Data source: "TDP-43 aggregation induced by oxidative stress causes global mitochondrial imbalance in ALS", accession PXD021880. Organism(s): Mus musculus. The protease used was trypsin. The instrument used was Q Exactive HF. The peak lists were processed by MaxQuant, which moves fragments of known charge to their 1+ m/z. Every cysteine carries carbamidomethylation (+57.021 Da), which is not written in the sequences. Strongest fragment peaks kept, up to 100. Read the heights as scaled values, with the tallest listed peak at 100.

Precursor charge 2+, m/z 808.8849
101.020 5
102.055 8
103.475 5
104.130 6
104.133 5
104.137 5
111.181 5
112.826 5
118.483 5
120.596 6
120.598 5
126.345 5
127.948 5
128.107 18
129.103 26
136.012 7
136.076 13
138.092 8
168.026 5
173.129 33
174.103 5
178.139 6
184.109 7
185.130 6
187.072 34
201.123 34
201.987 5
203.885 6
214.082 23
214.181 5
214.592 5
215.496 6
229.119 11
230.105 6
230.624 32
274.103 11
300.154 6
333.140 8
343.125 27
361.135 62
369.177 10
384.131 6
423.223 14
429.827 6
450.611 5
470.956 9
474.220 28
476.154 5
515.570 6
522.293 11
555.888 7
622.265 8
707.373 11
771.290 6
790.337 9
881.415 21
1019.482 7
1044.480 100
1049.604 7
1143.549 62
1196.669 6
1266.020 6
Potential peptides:
1. TEDKNSSGHKPSSSR: possible
What each peak is: 102.055 is immonium E; 474.220 is b4; 1143.549 is y11